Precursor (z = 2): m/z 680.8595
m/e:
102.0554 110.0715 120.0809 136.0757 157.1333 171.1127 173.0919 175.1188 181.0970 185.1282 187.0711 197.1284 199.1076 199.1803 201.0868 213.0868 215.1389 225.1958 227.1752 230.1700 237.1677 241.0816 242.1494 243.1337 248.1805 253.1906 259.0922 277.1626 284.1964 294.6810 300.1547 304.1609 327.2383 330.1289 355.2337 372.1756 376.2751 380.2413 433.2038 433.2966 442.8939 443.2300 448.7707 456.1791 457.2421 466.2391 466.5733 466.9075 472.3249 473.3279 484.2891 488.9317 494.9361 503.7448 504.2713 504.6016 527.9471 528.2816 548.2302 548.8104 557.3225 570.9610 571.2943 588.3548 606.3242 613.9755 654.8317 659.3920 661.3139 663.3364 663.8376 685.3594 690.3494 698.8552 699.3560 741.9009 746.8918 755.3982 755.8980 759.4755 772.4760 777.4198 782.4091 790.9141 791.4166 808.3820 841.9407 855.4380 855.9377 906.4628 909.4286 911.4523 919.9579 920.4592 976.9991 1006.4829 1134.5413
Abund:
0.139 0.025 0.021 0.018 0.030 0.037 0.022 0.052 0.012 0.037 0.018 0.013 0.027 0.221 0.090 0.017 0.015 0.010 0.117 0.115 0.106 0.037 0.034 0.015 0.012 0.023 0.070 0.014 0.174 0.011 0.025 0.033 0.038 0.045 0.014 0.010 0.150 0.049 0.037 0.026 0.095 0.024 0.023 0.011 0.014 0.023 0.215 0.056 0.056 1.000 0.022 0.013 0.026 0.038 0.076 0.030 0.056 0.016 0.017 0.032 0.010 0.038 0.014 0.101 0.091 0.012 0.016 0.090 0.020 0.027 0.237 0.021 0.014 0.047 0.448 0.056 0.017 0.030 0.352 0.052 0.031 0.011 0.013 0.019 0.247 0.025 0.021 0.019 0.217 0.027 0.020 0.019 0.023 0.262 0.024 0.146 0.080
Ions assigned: 175.1188 y1 +R, 304.1609 y2 +E, 433.2038 y3 +E, 548.2302 y4 +D, 661.3139 y5 +L, 808.3820 y6 +F, 909.4286 y7 +T, 1006.4829 y8 +P, 503.7448 y8 2+, 1134.5413 y10 +GA, 227.1752 b2 +LL, 284.1964 b3 +G, 355.2337 b4 +A, 199.1803 a2, 327.2383 a4, 102.0554 immonium E, 120.0809 immonium F
Ranked matches:
1. LLGAPTFLDEER, 99%
Modifications: none; Formula: C61H97N15O20; Mass error: +0.7 ppm; Cleavages seen: 10 of 11; Source protein: Lon protease (lon, A0A6P1ZFG2); Taxon: Oceanidesulfovibrio marinus

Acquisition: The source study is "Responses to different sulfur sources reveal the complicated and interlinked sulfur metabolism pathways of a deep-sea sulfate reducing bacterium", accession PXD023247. Sample organism: Oceanidesulfovibrio marinus. The sample: run type: fraction series; strain: CS1; material: cells. The proteins were cleaved with trypsin. Which instrument and fragmentation? Q Exactive Plus and HCD.